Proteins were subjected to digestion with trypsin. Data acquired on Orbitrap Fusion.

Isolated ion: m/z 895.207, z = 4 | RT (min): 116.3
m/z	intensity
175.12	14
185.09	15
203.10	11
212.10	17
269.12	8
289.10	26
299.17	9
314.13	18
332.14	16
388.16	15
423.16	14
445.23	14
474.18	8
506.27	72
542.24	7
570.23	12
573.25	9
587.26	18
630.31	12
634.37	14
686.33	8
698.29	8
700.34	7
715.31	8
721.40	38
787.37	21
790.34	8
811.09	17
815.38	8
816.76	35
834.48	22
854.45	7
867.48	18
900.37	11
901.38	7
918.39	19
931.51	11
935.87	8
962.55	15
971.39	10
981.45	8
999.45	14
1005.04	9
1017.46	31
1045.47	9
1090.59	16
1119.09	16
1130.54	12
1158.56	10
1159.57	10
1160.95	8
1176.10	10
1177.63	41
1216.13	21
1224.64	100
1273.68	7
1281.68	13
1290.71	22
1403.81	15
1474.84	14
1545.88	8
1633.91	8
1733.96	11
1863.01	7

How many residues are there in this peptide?
A total of 33 residues.

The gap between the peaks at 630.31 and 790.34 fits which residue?
Observed 160.03, residue mass 160.03, matched to cysteine (C) with carbamidomethylation.

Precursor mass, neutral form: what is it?
Mass (neutral) 3576.799 Da, computed as (m/z − 1.00728) × 4.

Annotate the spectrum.
y1 +R at 175.12 | y4 +PSF at 506.27 | y5 +K at 634.37 | y6 +S at 721.40 | y7 +I at 834.48 | y8 +Q at 962.55 | y9 +Q at 1090.59 | y10 +S at 1177.63 | y11 +L at 1290.71 | y12 +L at 1403.81 | y13 +A at 1474.84 | y14 +A at 1545.88 | y16 +TS at 1733.96 | y16++ at 867.48 | y17++ +Q at 931.51 | y18++ +F at 1005.04 | y21++ +GGN at 1119.09 | y22++ +N at 1176.10 | y23++ +P at 1224.64 | y23+++ at 816.76 | y24+++ +I at 854.45 | y32+++ at 1159.57 | b2 +TT at 203.10 | b3 +E at 332.14 | b4 +L at 445.23 | b6 +GQ at 630.31 | b7 +C[Carbamidomethyl] at 790.34 | b8 +Q at 918.39 | b9 +V at 1017.46 | b10 +I at 1130.54 | y11-NH3 at 1273.68 | y23-NH3++ at 1216.13 | b2-H2O at 185.09 | b3-H2O at 314.13 | b8-NH3 at 901.38 | b9-H2O at 999.45 | int PN at 212.10 | int PNG at 269.12 | int QC[Carbamidomethyl] at 289.10 | int LGQ at 299.17 | int C[Carbamidomethyl]QV at 388.16 | int GQC[Carbamidomethyl]Q at 474.18 | int PNGGNF at 587.26

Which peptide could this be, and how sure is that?
TTELGQC[Carbamidomethyl]QVIPNGGNFQTSAALLSQQISKPSFR
Certainty: secure, 99%
Runners-up: none

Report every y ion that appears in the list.
y1, y4, y5, y6, y7, y8, y9, y10, y11, y12, y13, y14, y16, y17, y18, y21, y22, y23, y24 and y32.

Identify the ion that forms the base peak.
The ion at m/z 1224.64 is y23++, corresponding to the last 23 residues (PNGGNFQTSAALLSQQISKPSFR), charge 2+.

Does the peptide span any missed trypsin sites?
The peptide contains none.

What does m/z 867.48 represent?
m/z 867.48, ion y16++, the last 16 residues (TSAALLSQQISKPSFR), charge 2+.